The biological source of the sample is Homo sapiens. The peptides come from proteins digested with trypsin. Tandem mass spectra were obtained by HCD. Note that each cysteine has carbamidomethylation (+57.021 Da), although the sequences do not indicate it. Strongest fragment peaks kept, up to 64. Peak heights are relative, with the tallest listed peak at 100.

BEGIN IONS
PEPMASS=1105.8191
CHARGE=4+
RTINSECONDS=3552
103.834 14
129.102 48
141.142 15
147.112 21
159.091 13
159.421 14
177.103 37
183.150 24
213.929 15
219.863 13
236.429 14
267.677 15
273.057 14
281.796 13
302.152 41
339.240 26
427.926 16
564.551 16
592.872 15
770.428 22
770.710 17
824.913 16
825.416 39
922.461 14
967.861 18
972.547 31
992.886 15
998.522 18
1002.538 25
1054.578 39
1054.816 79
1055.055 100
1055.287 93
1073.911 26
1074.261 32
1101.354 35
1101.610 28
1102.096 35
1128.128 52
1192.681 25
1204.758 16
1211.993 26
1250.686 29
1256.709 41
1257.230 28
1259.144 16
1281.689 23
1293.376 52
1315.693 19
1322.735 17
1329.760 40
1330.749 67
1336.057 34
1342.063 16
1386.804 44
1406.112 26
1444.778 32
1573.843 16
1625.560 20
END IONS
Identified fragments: 129.102 (y1-H2O+), 147.112 (y1+), 159.091 (imm W), 177.103 (a2+), 302.152 (b3+), 770.428 (y6-NH3+), 824.913 (b14++), 825.416 (b14++ isotope)
Proposed peptide: GFPIKEDFLEQSEQLFGAKPVSLTGKQEDDLANINQWVK selected as M+1, probability 0.55
Neutral mass: 4419.247 Da (M+1 peak)